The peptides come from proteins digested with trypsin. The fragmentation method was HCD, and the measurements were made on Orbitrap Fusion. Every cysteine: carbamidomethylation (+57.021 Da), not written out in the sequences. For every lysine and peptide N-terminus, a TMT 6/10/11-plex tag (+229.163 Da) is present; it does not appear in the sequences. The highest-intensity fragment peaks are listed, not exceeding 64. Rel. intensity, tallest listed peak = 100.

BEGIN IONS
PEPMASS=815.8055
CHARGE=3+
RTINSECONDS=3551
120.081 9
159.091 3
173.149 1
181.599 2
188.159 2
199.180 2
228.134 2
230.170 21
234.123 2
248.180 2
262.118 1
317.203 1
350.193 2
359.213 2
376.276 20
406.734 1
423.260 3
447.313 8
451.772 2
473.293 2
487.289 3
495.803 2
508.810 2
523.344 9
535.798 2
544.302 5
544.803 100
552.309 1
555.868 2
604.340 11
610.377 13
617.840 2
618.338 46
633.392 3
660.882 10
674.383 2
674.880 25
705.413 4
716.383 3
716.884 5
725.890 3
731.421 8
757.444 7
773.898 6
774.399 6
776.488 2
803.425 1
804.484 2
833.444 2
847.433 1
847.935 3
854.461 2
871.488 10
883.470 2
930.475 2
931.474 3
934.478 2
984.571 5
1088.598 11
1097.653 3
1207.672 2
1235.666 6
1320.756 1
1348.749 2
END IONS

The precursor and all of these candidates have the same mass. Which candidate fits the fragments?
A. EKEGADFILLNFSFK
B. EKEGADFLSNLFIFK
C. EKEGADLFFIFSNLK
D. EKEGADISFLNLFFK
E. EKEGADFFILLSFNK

A, i.e. EKEGADFILLNFSFK.

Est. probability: 0.99
Annotation: {"y1": 376.276, "y2": 523.344, "y3": 610.377, "y4": 757.444, "y5": 871.488, "y6": 984.571, "y7": 1097.653, "b1": 359.213, "b3²⁺": 423.260, "b4²⁺": 451.772, "b5²⁺": 487.289, "b6": 1088.598, "b6²⁺": 544.803, "b7": 1235.666, "b7²⁺": 618.338, "b8": 1348.749, "b8²⁺": 674.880, "b9²⁺": 731.421, "y5-NH3": 854.461, "b6-H2O²⁺": 535.798, "a7": 1207.672, "a8": 1320.756, "internal LN": 228.134, "internal NF-CO": 234.123, "internal NF": 262.118, "immonium F": 120.081, "intact tag": 230.170}